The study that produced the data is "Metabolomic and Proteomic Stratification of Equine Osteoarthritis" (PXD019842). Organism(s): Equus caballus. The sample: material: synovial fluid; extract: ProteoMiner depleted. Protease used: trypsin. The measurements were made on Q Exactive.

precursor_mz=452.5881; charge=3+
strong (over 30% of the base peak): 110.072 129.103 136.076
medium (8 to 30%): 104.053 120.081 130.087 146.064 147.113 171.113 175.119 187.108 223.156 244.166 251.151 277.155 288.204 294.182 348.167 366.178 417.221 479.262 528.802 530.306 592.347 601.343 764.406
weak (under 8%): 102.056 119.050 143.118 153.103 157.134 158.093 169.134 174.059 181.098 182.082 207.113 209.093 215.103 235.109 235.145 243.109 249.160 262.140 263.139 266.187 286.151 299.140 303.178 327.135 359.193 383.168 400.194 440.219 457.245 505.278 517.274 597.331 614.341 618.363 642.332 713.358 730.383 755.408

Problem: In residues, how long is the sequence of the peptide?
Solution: It contains 11 residues.

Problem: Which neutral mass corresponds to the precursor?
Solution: Neutral mass: 1354.742 Da; formula: (m/z − 1.00728) × 3.

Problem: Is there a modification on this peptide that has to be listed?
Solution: None to report.

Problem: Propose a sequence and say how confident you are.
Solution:
1. HLDIIYAINQR	confident

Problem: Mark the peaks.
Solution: 136.076 [Imm-Y], 110.072 [Imm-H], 601.343 [y5], 366.178 [b3], 479.262 [b4], 417.221 [y3], 175.119 [y1], 530.306 [y4], 251.151 [b2], 764.406 [y6], 348.167 [b3-H2O], 592.347 [b5], 277.155 [IY internal], 223.156 [a2], 400.194 [y3-NH3], 235.109 [YA internal], 286.151 [y2-NH3], 249.160 [IY-CO internal], 243.109 [NQ internal], 207.113 [YA-CO internal], 158.093 [y1-NH3], 755.408 [b6], 303.178 [y2]

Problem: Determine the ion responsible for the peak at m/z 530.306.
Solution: Ion y4 is the peak at m/z 530.306: the last 4 residues (INQR), charge 1+.